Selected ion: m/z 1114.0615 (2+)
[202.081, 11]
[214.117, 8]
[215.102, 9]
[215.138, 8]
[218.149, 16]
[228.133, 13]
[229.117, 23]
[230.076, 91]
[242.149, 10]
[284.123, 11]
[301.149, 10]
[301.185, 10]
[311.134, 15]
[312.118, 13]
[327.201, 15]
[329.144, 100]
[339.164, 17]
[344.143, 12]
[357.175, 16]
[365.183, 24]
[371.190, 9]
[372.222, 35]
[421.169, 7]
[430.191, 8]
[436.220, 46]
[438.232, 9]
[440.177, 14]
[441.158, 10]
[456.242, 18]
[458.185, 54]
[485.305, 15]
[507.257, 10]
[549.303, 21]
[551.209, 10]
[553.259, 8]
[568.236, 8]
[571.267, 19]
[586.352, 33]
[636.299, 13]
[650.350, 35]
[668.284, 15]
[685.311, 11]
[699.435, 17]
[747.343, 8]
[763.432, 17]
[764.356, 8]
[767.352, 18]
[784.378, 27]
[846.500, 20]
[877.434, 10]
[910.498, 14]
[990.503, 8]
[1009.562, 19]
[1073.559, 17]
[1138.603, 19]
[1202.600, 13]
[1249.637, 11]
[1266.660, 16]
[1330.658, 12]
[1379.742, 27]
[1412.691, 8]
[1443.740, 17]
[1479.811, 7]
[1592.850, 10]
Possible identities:
  NDVELNVLQEYFLTIAM[Oxidation]AK | firm
Formula: C100H159N23O32S
Calculated mass: 2226.1242 Da
Mass error: -7.1 ppm
Intensity explained: 90%
Bonds covered: 16 of 18
Protein match: 3-hydroxyacyl-CoA dehydrogenase, NAD-binding (Fjoh_4753, A5FAL7)
Location: 637-655
Species: Flavobacterium johnsoniae
Order not fixed by the main ion series: N1-D2, A18-K19
Peak identities: y2 (218.149); y3 (365.183); y4 (436.220); y5 (549.303); y6 (650.350); y7 (763.432); y8 (910.498); y9 (1073.559); y10 (1202.600); y11 (1330.658); y12 (1443.740); b2 (230.076); b3 (329.144); b4 (458.185); b5 (571.267); b6 (685.311); b7 (784.378); y3-64 (301.185); y4-64 (372.222); y5-64 (485.305); y6-64 (586.352); y7-64 (699.435); y8-64 (846.500); y9-64 (1009.562); y10-64 (1138.603); y11-64 (1266.660); y12-64 (1379.742); y14-64 (1592.850); b3-18 (311.134); b3-17 (312.118); b4-18 (440.177); b4-17 (441.158); b5-18 (553.259); b6-17 (668.284); b7-17 (767.352); a2 (202.081); a3 (301.149); a4 (430.191); internal-NV (214.117); internal-DV (215.102); internal-LT (215.138); internal-LN (228.133); internal-VE (229.117); internal-LQ (242.149); internal-LNV (327.201); internal-ELN-18 (339.164); internal-DVE (344.143); internal-ELN (357.175); internal-LQE (371.190); internal-QEY (421.169); internal-VELN (456.242); internal-QEYF (568.236)

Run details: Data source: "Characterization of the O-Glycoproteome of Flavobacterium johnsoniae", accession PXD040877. Sample species: Flavobacterium johnsoniae UW101. Peptides were generated by digestion with trypsin. These spectra were measured on Orbitrap Fusion Lumos.